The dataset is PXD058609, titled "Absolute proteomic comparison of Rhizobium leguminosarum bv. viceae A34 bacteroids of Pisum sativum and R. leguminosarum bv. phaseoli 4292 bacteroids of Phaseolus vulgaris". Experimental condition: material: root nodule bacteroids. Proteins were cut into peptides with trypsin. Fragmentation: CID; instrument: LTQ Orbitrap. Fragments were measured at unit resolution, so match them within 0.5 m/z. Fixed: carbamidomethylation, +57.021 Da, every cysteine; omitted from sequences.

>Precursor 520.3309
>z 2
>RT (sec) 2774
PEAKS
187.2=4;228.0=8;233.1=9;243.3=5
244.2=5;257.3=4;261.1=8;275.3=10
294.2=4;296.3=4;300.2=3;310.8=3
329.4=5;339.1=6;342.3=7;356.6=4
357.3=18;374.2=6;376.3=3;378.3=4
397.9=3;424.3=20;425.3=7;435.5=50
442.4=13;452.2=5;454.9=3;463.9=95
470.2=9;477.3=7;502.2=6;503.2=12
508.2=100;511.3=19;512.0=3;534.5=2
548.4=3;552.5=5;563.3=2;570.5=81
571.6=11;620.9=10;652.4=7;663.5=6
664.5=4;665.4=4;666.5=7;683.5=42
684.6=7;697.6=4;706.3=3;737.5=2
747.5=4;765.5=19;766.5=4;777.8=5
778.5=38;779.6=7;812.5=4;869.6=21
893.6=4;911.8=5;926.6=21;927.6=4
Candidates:
1. LGGELPVVKK - 0.99
Formula: C48H86N12O13 | Theoretical neutral mass: 1038.6437 Da | Precursor error: +3.4 ppm | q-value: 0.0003 | Residues whose order the peaks leave open: P6-V7
Labelled peaks: 257.3 (y2-H2O), 275.3 (y2), 342.3 (y6^2), 357.3 (b4 or y3-NH3), 374.2 (y3), 435.5 (y8^2), 442.4 (a5), 452.2 (b5-H2O), 463.9 (y9^2), 470.2 (b5), 511.3 (precursor-H2O^2), 570.5 (y5), 571.6 (y5 iso1), 683.5 (y6), 684.6 (y6 iso1), 747.5 (b8-H2O), 765.5 (b8), 766.5 (b8 iso1), 812.5 (y7), 869.6 (y8), 893.6 (b9), 926.6 (y9), 927.6 (y9 iso1)